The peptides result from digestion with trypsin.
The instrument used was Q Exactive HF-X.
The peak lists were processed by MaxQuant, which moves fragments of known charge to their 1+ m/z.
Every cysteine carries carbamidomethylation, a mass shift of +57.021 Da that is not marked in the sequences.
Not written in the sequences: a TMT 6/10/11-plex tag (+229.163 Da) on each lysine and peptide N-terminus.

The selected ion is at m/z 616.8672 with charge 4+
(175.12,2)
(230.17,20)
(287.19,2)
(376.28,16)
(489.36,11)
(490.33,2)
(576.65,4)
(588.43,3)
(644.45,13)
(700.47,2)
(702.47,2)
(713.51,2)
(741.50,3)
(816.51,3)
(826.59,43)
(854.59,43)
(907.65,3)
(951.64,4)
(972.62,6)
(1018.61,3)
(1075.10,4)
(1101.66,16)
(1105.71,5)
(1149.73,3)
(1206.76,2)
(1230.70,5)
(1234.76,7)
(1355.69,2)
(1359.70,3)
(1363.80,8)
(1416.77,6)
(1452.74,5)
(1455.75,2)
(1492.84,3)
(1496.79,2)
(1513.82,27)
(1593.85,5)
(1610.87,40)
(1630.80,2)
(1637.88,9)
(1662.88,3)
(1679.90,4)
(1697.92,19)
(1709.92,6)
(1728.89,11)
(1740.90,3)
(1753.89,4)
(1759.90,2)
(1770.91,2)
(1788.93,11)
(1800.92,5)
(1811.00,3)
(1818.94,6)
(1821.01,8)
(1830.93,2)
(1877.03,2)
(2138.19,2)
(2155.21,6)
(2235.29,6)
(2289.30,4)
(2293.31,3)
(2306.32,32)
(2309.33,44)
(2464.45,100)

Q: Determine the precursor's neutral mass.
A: Computed: 2463.440 Da. Method: (m/z − 1.00728) × 4.

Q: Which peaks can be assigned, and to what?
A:
ion	m/z
intact tag	230.17
b1	287.19
y1	376.28
y2	489.36
y3	588.43
b2	644.45
y4	702.47
a3	713.51
b3	741.50
y5	816.51
a4	826.59
b4	854.59
b5	951.64
y6	972.62
y7	1101.66
b7	1105.71
a8	1206.76
y8	1230.70
b8	1234.76
b9	1363.80
y10	1416.77
b10	1492.84
y11-NH3	1496.79
y11	1513.82
y12-NH3	1593.85
y12	1610.87
y14	1821.01
b13	1877.03
prec	2464.45

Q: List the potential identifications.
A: GKPLPPGEEERNNVLK
Estimated probability: 0.99

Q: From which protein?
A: Zinc finger protein 185 (ZNF185, O15231), residues 12 to 27.

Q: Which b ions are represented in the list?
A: b1, b2, b3, b4, b5, b7, b8, b9, b10 and b13.

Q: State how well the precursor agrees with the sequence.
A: Computed m/z 616.8677, giving -0.9 ppm error.